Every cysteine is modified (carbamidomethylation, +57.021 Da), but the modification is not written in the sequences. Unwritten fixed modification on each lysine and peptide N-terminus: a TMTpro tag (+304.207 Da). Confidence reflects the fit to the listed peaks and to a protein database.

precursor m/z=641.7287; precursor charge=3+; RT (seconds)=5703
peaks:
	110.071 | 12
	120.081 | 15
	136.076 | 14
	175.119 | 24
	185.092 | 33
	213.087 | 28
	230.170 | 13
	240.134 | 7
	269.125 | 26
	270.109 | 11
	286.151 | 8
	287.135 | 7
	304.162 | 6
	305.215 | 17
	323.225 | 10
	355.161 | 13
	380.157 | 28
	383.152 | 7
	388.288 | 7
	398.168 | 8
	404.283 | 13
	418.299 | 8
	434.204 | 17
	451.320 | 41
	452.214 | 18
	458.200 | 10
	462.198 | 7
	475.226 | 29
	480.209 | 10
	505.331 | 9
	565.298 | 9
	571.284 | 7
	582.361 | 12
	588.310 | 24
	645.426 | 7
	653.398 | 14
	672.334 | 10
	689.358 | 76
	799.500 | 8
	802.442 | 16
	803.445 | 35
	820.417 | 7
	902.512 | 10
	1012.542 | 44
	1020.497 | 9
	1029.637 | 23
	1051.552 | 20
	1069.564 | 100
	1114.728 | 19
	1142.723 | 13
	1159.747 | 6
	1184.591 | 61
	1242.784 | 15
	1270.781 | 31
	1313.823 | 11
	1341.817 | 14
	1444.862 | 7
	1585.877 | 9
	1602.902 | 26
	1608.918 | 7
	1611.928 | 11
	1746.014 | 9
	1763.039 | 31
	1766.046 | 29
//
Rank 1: LRLEVNLQAMK
Certainty: fairly confident
Modifications: only the fixed ones; Theoretical neutral mass: 1922.1632 Da; Explained intensity: 19%; Bonds covered: 6 of 10; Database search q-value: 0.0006
Peak labels:
451.320	y1
582.361	y2
653.398	y3
418.299	b1
1029.637	b6
1142.723	b7
1270.781	b8
1341.817	b9
799.500	b4-NH3
1114.728	a7
1242.784	a8
1313.823	a9
305.215	intact tag

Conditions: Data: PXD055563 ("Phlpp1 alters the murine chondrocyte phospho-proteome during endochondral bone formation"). The material is from Mus musculus. Recorded for this sample: material: chondrocytes; extract: total protein (unenriched); fraction: 08. Enzyme used for proteolysis: trypsin. Tandem mass spectra were obtained on Orbitrap Fusion Lumos.